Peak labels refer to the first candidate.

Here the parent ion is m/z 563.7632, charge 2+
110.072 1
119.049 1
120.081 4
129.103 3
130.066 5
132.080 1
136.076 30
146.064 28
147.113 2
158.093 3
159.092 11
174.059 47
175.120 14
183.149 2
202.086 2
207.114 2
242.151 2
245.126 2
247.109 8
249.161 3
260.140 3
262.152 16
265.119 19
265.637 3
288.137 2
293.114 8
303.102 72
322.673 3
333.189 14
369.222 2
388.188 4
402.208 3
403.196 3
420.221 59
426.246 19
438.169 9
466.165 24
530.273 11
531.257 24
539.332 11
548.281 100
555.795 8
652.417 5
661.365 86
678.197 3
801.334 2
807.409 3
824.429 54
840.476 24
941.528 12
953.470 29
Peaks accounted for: imm(Y) (136.076), a1 (146.064), y1-NH3 (158.093), b1 (174.059), y1 (175.120), LQ internal (242.151), y2-NH3 (245.126), y2 (262.152), EY-CO internal (265.119), y5-H2O^2 (265.637), EY internal (293.114), b2 (303.102), y6-NH3^2 (322.673), y3 (333.189), y4-H2O (402.208), y4-NH3 (403.196), y4 (420.221), a3 (438.169), b3 (466.165), y5-H2O (530.273), y5-NH3 (531.257), y5 (548.281), y6 (661.365), y7-NH3 (807.409), y7 (824.429), y8 (953.470)
Sequence: (+42.01)-MEYLQSASR
P(correct): 0.99
PTMs: acetylation on the N-terminus | Calculated monoisotopic mass: 1125.5125 Da | Matched intensity: 82% | Protein: Receptor-type tyrosine-protein phosphatase R (PTPRR, Q15256) | Taxon: Homo sapiens | Order taken from the database: none

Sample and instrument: Sample organism: Homo sapiens. Fragmentation type: HCD.